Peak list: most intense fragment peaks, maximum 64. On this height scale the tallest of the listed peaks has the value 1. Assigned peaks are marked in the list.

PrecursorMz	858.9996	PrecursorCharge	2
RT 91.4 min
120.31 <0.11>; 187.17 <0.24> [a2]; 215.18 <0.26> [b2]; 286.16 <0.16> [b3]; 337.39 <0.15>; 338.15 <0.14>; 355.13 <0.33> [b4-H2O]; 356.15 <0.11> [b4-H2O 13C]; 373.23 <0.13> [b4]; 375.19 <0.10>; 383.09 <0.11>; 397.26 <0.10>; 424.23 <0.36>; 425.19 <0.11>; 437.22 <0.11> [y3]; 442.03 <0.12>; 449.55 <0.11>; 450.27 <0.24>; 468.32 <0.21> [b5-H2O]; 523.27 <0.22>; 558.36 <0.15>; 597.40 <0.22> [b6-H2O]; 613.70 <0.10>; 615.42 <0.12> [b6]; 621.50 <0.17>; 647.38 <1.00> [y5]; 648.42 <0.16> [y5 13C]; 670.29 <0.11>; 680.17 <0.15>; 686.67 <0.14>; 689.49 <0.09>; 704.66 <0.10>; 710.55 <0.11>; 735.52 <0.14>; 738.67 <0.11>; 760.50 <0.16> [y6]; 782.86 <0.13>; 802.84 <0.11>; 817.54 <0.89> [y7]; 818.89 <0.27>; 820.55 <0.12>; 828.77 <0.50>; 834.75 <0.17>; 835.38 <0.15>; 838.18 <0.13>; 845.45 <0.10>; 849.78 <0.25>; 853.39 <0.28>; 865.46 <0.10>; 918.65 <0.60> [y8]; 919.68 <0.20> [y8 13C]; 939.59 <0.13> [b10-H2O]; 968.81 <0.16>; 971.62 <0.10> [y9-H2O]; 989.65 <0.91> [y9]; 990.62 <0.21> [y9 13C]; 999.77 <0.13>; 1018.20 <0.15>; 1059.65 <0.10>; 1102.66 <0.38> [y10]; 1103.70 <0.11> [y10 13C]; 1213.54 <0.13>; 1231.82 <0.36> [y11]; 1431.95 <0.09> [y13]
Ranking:
  TIASLEIATGIPLVYR - firm, 99%
Mods: none | Molecular formula: C79H133N19O23 | Theoretical neutral mass: 1715.9822 Da | Bond coverage: 11 of 15 | Order not shown by the fragments: T1-I2, P12-L13, V14-R16

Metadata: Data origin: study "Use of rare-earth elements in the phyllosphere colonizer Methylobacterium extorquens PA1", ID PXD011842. Species sampled: Methylorubrum extorquens PA1. Conditions of this sample: strain: PA1; material: bacterial cells; setting: in planta (Arabidopsis thaliana phyllosphere). Enzymatic digestion was performed using trypsin. Fragmentation by HCD; spectra measured on Orbitrap Fusion. Fragment masses are of low resolution, good to about 0.5 m/z.